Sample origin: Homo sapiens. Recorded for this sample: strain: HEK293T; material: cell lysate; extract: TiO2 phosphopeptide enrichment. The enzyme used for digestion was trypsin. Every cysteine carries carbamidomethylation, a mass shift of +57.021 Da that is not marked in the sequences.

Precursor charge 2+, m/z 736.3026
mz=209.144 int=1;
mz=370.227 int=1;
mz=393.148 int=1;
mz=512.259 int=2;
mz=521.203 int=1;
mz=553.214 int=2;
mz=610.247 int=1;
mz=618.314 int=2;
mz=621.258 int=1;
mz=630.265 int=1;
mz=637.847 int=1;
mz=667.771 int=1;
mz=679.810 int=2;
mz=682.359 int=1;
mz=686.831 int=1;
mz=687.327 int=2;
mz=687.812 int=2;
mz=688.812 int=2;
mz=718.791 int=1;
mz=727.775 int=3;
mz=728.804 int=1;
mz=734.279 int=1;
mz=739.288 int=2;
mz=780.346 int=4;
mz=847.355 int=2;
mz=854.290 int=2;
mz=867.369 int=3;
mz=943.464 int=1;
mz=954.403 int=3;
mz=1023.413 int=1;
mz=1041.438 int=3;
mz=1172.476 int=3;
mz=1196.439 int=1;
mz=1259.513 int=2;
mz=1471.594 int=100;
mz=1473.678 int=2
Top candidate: HVY(+79.97)CVDVNEEK
Reliability: fairly high, 90%
PTMs: phosphorylation on Y3
Elemental formula: C59H91N16O24PS
Share of listed intensity explained: 68%
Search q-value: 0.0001
From protein: Centrosome-associated protein 350 (CEP350, Q5VT06)
Location: 150-160
Taxon: Homo sapiens
Measured neutral mass: 1470.591 Da
Fragment ions: 1471.594 -> p, 727.775 -> p-NH3++, 618.314 -> y5, 854.290 -> b6, 1196.439 -> b9, 667.771 -> y10++